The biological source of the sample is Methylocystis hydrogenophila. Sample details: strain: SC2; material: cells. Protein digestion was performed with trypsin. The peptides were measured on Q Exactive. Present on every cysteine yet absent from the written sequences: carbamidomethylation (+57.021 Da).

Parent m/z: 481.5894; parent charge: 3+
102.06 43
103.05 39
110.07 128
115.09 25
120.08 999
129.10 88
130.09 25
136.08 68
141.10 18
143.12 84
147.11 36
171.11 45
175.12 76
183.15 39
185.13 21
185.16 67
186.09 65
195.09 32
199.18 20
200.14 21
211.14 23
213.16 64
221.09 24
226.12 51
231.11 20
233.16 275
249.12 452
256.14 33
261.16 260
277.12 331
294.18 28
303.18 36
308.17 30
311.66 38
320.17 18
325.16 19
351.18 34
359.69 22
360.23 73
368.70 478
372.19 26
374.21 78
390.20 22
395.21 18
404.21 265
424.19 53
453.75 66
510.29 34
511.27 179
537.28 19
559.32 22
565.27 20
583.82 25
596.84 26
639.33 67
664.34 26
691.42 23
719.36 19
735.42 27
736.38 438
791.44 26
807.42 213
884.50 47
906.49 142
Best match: FEFLVAPQHAGAR, probability 99%
PTMs: none; Chemical formula: C67H99N19O17; Calculated mass: 1441.7466 Da; Mass error: -0.2 ppm; Intensity explained: 84%; Bonds covered: 10 of 12; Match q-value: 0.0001; Precursor neutral mass: 1441.746 Da
Peak annotations: Imm-F = 120.08, y7++ = 368.70, a2 = 249.12, y7 = 736.38, b2 = 277.12, int. FL-CO = 233.16, y8++ = 404.21, int. FL = 261.16, y8 = 807.42, y5 = 511.27, y9 = 906.49, Imm-H = 110.07, int. VA-CO = 143.12, y4 = 374.21, y1 = 175.12, int. FLV = 360.23, y6 = 639.33, int. LV-CO = 185.16, y9++ = 453.75, int. LV = 213.16, b3 = 424.19, int. PQ = 226.12, int. VA = 171.11, Imm-E = 102.06, y6-NH3++ = 311.66, y3 = 303.18, y10++ = 510.29, y5++ = 256.14, int. EFL-H2O = 372.19, y11++ = 583.82, int. EFL = 390.20, y7-NH3 = 719.36, y6++ = 320.17